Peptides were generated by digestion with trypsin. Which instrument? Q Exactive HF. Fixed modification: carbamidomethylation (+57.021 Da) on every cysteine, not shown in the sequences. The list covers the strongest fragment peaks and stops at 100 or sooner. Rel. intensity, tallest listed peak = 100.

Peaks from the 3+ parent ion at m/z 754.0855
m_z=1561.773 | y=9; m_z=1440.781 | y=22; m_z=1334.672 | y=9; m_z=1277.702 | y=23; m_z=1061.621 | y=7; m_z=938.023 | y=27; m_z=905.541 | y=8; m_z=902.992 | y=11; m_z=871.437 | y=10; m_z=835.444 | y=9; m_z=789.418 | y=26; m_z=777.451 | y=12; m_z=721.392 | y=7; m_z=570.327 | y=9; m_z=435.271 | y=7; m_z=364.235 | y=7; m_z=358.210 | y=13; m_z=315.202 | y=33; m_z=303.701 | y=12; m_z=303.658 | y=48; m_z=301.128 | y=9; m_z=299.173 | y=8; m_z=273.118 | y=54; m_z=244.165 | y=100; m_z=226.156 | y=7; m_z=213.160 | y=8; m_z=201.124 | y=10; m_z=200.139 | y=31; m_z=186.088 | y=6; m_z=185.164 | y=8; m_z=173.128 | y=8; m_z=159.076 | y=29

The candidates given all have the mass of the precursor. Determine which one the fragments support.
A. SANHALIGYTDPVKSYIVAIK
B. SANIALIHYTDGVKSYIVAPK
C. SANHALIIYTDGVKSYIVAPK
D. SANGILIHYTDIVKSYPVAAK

B fits best. Count of matched b and y ions: 2 for A, 12 for B, 9 for C and 2 for D.

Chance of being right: 99%
Marked peaks: b_2 159.076, int. IV-CO 185.164, int. AN 186.088, int. IV 213.160, y_2-H2O 226.156, y_2 244.165, b_3 273.118, int. ANI 299.173, int. HY 301.128, y_3 315.202, int. LIH 364.235, int. ALIH 435.271, b_6 570.327, y_7 777.451, y_14(2+) 789.418, y_8 905.541, y_17(2+) 938.023, y_10 1061.621, y_12 1277.702, y_13 1440.781